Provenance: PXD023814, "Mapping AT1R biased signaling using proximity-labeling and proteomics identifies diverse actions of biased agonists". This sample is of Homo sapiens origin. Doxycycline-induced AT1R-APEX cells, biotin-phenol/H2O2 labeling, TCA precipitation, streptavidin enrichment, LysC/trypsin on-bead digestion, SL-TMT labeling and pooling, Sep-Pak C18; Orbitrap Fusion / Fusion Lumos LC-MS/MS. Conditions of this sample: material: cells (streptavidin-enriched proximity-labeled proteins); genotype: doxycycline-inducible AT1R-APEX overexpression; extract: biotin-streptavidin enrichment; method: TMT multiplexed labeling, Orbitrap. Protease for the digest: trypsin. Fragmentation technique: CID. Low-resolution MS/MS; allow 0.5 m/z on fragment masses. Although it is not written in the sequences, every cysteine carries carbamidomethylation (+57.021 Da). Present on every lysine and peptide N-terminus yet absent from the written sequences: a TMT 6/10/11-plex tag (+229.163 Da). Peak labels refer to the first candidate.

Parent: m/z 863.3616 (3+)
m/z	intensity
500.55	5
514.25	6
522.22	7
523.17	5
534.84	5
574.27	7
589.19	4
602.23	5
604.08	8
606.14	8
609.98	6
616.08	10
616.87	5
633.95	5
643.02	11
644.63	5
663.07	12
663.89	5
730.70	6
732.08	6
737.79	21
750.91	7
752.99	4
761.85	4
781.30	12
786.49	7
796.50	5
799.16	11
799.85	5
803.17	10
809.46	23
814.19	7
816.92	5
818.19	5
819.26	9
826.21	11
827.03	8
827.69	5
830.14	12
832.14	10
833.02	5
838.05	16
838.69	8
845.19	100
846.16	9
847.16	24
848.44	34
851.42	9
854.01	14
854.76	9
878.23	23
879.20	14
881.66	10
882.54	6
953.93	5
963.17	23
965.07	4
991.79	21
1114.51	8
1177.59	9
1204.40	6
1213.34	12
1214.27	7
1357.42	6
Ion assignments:
606.14 → y7
663.07 → y8 +G
1357.42 → y16
514.25 → b11^2
616.08 → b13^2 +GF
644.63 → b14^2 +G
737.79 → b16^2 +GE
781.30 → b17^2 +S
838.05 → b19^2 +GG
881.66 → b20^2 +S
963.17 → b21^2 +Y
991.79 → b22^2 +G
826.21 → y9 or b8
1213.34 → b27^2 or b13-18
663.89 → y8 iso1
Proposed peptide: GGSGGSHGGGSGFGGESGGSYGGGEEASG
Match confidence: 0.90
PTMs: only the fixed ones
Chemical formula: C100[13C]4H151N32[15N]O45
Error: -0.6 ppm
Explained intensity: 26%
Cleavages seen: 9 of 28
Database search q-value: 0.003
Protein: Keratin, type I cytoskeletal 9 (KRT9, P35527)
Location: 580-608
Taxon: Homo sapiens
Neutral mass: 2587.063 Da